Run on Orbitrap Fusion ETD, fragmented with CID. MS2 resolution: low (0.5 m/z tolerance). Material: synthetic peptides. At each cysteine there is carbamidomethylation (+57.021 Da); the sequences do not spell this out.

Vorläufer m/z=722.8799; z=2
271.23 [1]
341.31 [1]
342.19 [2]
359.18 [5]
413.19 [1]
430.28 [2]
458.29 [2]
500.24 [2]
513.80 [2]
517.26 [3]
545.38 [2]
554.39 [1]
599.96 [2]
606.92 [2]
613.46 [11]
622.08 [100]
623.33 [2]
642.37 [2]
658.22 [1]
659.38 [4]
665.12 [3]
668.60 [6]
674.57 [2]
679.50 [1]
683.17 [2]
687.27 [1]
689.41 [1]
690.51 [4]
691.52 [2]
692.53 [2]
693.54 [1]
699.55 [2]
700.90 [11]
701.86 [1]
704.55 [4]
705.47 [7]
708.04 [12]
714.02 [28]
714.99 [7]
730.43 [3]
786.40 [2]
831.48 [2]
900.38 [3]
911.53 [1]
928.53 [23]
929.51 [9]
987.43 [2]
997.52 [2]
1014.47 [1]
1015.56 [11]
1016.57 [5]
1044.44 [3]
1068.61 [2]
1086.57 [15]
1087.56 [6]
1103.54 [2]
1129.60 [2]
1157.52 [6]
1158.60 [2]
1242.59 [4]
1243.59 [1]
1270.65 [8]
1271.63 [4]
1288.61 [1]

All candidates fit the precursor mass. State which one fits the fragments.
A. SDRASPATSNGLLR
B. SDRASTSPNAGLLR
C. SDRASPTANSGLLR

It's C: SDRASPTANSGLLR. Per candidate, the matched b and y ions number 17 for A, 15 for B and 21 for C.

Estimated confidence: near certain
Identified fragments: 342.19: b3-NH3, 359.18: b3, 458.29: y4, 500.24: b5-NH3, 517.26: b5, 545.38: y5, 622.08: y12²⁺, 659.38: y6, 714.02: precursor-H2O²⁺, 730.43: y7, 786.40: b8, 900.38: b9, 928.53: y9, 929.51: y9 iso1, 987.43: b10, 1015.56: y10, 1016.57: y10 iso1, 1044.44: b11, 1068.61: y11-H2O, 1086.57: y11, 1087.56: y11 iso1, 1157.52: b12, 1158.60: b12 iso1, 1270.65: b13, 1271.63: b13 iso1